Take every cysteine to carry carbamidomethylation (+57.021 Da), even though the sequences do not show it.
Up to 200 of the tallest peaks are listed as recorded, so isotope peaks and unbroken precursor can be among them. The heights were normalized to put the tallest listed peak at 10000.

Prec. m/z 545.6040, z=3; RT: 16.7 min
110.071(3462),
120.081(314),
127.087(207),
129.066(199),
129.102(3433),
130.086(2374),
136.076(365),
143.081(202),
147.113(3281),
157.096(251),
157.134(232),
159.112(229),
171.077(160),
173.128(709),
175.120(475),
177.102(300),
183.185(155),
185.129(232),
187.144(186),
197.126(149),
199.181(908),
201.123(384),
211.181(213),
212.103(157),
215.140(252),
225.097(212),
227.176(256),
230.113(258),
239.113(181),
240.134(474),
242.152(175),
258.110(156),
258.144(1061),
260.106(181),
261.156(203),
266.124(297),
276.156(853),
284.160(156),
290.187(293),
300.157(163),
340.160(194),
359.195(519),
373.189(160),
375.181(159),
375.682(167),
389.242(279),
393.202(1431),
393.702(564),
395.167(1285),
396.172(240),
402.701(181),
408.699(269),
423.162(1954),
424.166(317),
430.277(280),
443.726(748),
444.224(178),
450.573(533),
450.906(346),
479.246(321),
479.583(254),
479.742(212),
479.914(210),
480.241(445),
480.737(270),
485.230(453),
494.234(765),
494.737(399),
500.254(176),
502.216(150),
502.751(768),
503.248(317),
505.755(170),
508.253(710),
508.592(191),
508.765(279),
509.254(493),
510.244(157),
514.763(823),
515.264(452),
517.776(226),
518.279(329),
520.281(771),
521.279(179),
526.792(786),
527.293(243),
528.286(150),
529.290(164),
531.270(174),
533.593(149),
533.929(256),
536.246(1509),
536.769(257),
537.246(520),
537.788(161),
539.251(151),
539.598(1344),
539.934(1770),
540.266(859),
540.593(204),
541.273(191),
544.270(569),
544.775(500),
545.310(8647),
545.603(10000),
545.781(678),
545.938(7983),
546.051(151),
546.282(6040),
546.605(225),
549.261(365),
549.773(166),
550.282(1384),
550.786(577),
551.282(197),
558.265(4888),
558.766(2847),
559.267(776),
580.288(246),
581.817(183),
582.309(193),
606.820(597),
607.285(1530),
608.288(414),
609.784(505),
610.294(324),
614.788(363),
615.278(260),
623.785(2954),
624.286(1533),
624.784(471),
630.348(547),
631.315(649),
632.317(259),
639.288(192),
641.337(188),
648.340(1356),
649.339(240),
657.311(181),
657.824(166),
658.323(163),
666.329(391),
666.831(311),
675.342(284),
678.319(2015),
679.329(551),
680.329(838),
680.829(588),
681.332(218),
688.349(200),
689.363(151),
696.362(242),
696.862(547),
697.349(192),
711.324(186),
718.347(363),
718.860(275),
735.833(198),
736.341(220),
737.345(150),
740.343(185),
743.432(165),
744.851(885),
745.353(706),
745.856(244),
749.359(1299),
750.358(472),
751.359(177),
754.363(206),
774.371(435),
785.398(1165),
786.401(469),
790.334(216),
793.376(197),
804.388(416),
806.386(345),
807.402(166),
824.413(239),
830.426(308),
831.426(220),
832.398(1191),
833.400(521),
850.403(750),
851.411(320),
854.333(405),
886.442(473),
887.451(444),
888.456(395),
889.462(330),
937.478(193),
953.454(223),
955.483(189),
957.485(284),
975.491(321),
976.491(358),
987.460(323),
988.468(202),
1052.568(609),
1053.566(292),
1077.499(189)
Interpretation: [Gln->pyro-Glu]-QSSHLAAATHQMIEK
Confidence: 0.99
Formula: C69H111N21O23S; Calculated monoisotopic mass: 1633.7882 Da; Explained intensity: 67%; Bonds covered: 14 of 14; Protein match: 15-hydroxyprostaglandin dehydrogenase [NAD(+)] (zgc:56585, A0A2U9B7U9); Protein positions: 200-214; Measured neutral mass: 1633.790 Da; Residues the ladder does not order: none
Peak annotations: H immonium at 110.071 | y1-H2O+ at 129.102 | y1-NH3+ at 130.086 | internal AA at 143.081 | y1+ at 147.113 | internal LA-CO at 157.134 | a2+ at 171.077 | internal LA at 185.129 | internal SH at 225.097 | internal TH at 239.113 | a3+ at 258.110 | y2-H2O+ at 258.144 | internal QM at 260.106 | internal HQ at 266.124 | y2+ at 276.156 | internal QMI at 373.189 | b8++ at 375.181 | y3+ at 389.242 | y6++ at 393.202 | y6++ isotope at 393.702 | a4+ at 395.167 | a4+ isotope at 396.172 | b4+ at 423.162 | b4+ isotope at 424.166 | y7++ at 443.726 | y7++ isotope at 444.224 | y12+++ at 450.573 | y12+++ isotope at 450.906 | y8++ at 479.246 | y13+++ at 479.583 | y13+++ isotope at 479.914 | b10-H2O++ at 485.230 | b10++ at 494.234 | b10++ isotope at 494.737 | y9-H2O++ at 505.755 | a5+ at 508.253 | y14+++ at 508.592 | a5+ isotope at 509.254 | y9++ at 514.763 | y9++ isotope at 515.264 | y4+ at 520.281 | y4+ isotope at 521.279 | b5+ at 536.246 | b5+ isotope at 537.246 | precursor-H2O+++ at 539.598 | precursor-NH3+++ at 539.934 | precursor-NH3+++ isotope at 540.266 | precursor+++ at 545.603 | precursor+++ isotope at 545.938 | b11-H2O++ at 549.261 | y10++ at 550.282 | y10++ isotope at 550.786 | y10++ 2nd isotope at 551.282 | b11++ at 558.265 | b11++ isotope at 558.766 | b11++ 2nd isotope at 559.267 | y11++ at 606.820 | b6+ at 607.285 | b6+ isotope at 608.288 | b12-H2O++ at 614.788 | b12-NH3++ at 615.278 | b12++ at 623.785 | b12++ isotope at 624.286 | b12++ 2nd isotope at 624.784 | y5-NH3+ at 631.315 | y5-NH3+ isotope at 632.317 | y5+ at 648.340 | y5+ isotope at 649.339 | b7+ at 678.319 | b13++ at 680.329 | b13++ isotope at 680.829 | b13++ 2nd isotope at 681.332 | y13++ at 718.860 | b14-H2O++ at 735.833 | b14-NH3++ at 736.341 | b14++ at 744.851 | b14++ isotope at 745.353 | b14++ 2nd isotope at 745.856 | b8+ at 749.359 | b8+ isotope at 750.358 | b8+ 2nd isotope at 751.359 | y6+ at 785.398 | y6+ isotope at 786.401 | b9-H2O+ at 832.398 | b9-H2O+ isotope at 833.400 | b9+ at 850.403 | b9+ isotope at 851.411 | y7+ at 886.442 | y7+ isotope at 887.451 | y7+ 2nd isotope at 888.456 | y7+ 3rd isotope at 889.462 | y8+ at 957.485 | b10+ at 987.460 | b10+ isotope at 988.468

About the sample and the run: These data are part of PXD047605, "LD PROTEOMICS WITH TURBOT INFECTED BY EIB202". The origin of the sample is Scophthalmus maximus. Sample conditions: material: liver lipid droplets; time: 48 hours post-injection; treatment: PBS injection (control). Proteins were proteolysed with trypsin. Setup: Q Exactive HF, HCD.